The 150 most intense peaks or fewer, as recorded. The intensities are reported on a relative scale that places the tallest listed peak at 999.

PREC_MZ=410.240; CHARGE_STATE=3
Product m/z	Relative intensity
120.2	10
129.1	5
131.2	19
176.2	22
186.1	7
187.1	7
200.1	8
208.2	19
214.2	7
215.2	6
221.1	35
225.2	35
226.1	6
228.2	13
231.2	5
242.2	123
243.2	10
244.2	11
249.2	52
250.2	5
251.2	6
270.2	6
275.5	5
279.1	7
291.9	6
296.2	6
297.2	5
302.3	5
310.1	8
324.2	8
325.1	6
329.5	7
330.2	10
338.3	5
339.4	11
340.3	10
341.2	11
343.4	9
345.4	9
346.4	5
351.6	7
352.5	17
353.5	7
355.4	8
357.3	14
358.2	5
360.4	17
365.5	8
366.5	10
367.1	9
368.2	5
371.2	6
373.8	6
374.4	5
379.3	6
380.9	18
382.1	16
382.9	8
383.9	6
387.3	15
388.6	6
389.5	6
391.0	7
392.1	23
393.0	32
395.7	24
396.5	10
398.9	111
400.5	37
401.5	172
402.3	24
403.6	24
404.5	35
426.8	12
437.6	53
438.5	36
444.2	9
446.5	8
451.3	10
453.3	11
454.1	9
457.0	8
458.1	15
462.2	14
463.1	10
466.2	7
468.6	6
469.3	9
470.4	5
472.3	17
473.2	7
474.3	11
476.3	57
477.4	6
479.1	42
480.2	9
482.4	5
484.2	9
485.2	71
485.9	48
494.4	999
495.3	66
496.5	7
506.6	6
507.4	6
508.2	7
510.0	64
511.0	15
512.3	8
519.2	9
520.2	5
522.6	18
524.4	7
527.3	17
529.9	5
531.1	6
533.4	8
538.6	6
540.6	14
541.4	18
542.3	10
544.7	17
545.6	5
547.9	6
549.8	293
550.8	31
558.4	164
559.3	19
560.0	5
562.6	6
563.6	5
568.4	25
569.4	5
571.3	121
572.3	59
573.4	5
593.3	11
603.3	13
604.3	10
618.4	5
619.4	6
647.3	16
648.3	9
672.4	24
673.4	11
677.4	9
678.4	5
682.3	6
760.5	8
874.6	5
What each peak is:
mz,ion
494.4,y8(2+)
558.4,y9(2+)
242.2,b2
437.6,y7(2+)
225.2,b2-17
Match: LQINIHSIYK
Est. probability: 0.99
Close rivals: n/a
Molecular formula: C57H93N15O15; Calculated monoisotopic mass: 1227.6976 Da; Bond coverage: 3 of 9; Neutral mass: 1227.698 Da

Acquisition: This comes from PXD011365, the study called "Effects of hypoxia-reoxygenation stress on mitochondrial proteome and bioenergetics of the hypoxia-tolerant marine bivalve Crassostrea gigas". Organism(s): Magallana gigas. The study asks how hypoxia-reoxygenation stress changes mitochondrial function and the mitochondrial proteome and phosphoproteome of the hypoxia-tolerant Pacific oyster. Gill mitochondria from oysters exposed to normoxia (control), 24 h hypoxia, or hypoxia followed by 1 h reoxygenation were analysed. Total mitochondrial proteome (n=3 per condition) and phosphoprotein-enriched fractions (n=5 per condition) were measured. Sample details: material: gill mitochondria; extract: phosphoprotein-enriched mitochondrial proteins. Protease: trypsin. Fragment masses are of low resolution, good to about 0.5 m/z.